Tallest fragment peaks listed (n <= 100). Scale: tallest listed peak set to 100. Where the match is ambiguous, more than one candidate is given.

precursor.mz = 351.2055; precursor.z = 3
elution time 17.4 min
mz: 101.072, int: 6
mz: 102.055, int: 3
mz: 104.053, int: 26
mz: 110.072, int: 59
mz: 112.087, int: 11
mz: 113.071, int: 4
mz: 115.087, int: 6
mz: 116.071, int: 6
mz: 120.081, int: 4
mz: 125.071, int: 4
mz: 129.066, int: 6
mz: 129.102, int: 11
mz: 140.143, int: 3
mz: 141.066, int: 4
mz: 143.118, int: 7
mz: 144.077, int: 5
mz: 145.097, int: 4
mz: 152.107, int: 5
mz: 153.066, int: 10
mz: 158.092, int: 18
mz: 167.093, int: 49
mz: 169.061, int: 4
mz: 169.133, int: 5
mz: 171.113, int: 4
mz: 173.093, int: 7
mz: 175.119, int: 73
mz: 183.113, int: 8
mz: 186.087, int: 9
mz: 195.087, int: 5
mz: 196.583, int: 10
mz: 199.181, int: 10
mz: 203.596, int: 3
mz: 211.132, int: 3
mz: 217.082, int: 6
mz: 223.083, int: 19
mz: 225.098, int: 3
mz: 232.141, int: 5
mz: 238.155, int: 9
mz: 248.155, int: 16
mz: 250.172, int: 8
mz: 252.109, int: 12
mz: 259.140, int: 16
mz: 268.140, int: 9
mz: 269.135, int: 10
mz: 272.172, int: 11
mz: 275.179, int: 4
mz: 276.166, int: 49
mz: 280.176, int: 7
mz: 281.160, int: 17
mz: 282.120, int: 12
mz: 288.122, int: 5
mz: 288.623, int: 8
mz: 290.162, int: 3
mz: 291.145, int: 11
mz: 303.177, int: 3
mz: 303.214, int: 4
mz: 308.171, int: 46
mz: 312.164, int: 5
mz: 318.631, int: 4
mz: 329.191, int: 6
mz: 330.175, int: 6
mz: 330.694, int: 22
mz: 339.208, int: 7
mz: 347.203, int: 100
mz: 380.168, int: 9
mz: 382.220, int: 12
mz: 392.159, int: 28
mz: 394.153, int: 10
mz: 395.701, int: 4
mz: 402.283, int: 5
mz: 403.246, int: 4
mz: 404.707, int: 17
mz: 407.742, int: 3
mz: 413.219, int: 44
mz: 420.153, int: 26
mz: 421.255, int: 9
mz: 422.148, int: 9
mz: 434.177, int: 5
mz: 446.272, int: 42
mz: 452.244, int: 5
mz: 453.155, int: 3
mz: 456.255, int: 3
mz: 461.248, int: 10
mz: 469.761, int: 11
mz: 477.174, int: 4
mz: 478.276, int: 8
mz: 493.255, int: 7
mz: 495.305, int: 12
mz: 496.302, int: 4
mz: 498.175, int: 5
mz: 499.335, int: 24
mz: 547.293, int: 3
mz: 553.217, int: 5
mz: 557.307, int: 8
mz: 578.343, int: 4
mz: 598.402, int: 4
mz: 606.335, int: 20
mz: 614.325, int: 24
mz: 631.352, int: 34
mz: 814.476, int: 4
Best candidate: LIH[+57.0215]GQVATR (probable)
Modified residues: carbamidomethylation on H3
Intensity explained: 55%
Bonds covered: 8 of 8
Measured neutral mass: 1050.595 Da
Residues the ladder does not order: none
Matched peaks:
175.119  y_1
276.166  y_2
347.203  y_3
446.272  y_4
631.352  y_6
413.219  y_7++
469.761  y_8++
421.255  b_3
211.132  b_3++
478.276  b_4
606.335  b_5
158.092  y_1-NH3
259.140  y_2-NH3
329.191  y_3-H2O
330.175  y_3-NH3
557.307  y_5-NH3
614.325  y_6-NH3
404.707  y_7-NH3++
461.248  y_8-NH3++
403.246  b_3-H2O
199.181  a_2
578.343  a_5
143.118  internal-VA-CO
145.097  internal-AT-CO
171.113  internal-VA
173.093  internal-AT
186.087  internal-GQ
252.109  internal-H[+57.0215]G
280.176  internal-IH[+57.0215]-CO
308.171  internal-IH[+57.0215]
380.168  internal-H[+57.0215]GQ
101.072  imm(Q)
110.072  imm(H)
112.087  imm(R-NH3)

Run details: Peptides were generated by digestion with trypsin. MS instrument: Q Exactive HF | fragmentation: HCD.